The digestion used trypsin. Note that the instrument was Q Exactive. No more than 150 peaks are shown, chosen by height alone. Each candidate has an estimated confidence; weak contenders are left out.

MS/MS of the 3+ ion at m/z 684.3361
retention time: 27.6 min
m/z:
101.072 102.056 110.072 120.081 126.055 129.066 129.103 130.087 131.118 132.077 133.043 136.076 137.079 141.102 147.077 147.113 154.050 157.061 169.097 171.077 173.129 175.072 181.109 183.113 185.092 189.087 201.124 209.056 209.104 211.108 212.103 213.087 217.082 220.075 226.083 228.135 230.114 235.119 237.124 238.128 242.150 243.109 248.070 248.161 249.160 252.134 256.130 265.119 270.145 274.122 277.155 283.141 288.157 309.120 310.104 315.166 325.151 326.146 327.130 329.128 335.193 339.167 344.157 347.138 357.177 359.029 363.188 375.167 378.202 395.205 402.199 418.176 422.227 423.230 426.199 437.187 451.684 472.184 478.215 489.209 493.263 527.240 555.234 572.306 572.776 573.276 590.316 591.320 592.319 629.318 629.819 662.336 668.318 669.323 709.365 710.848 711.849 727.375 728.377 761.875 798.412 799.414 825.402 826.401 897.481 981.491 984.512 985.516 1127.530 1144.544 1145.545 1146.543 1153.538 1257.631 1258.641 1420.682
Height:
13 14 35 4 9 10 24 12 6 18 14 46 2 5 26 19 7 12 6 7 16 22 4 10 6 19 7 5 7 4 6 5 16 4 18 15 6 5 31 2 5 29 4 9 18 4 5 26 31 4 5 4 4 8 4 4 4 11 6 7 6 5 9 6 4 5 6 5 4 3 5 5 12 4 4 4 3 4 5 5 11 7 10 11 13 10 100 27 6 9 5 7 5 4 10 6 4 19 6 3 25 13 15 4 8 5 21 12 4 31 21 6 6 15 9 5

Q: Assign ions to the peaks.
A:
147.113: y1 +K
248.161: y2 +T
335.193: y3 +S
422.227: y4 +S
493.263: y5 +A
590.316: y6 +P
727.375: y7 +H
798.412: y8 +A
897.481: y9 +V
984.512: y10 +S
1144.544: y11 +C(cam)
572.776: y11²⁺
1257.631: y12 +I
629.318: y12²⁺
1420.682: y13 +Y
710.848: y13²⁺
825.402: y15²⁺ +QT
175.072: b2 +SS
288.157: b3 +L
402.199: b4 +N
129.103: y1-H2O
130.087: y1-NH3
572.306: y6-H2O
709.365: y7-H2O
157.061: b2-H2O
270.145: b3-H2O
147.077: a2
141.102: internal-PA-CO
169.097: internal-PA
171.077: internal-ST-H2O
173.129: internal-SL-CO
181.109: internal-AH-CO
183.113: internal-SL-H2O
189.087: internal-ST
201.124: internal-SL
209.104: internal-AH
212.103: internal-QT-H2O
220.075: internal-C(cam)S-CO
228.135: internal-LN
230.114: internal-QT
235.119: internal-HP
237.124: internal-TY-CO
243.109: internal-NQ
248.070: internal-C(cam)S
249.160: internal-YI-CO
256.130: internal-PAS
265.119: internal-TY
274.122: internal-IC(cam)
277.155: internal-YI
315.166: internal-SLN
326.146: internal-NQT-H2O
329.128: internal-C(cam)SV-H2O
344.157: internal-NQT
347.138: internal-C(cam)SV
378.202: internal-TYI
395.205: internal-SVAH
418.176: internal-C(cam)SVA
437.187: internal-YIC(cam)
101.072: immonium Q
110.072: immonium H
133.043: immonium C(cam)
136.076: immonium Y
137.079: immonium Y M+1
238.128: internal-TY-CO M+1
423.230: y4 M+1
573.276: y11²⁺ M+1
591.320: y6 M+1
592.319: y6 M+2
629.819: y12²⁺ M+1
728.377: y7 M+1
799.414: y8 M+1
985.516: y10 M+1
1145.545: y11 M+1
1146.543: y11 M+2
1258.641: y12 M+1

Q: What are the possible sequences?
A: SSLNQTYIC(cam)SVAHPASSTK [99%]

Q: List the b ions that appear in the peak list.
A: b2, b3 and b4.

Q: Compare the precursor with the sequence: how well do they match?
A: Against the calculated m/z of 684.3336, the error is +3.7 ppm.

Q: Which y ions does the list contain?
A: y1, y2, y3, y4, y5, y6, y7, y8, y9, y10, y11, y12, y13 and y15.

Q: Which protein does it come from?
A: Immunoglobulin heavy constant mu (IGHM, H9GZQ9), residues 203 to 221.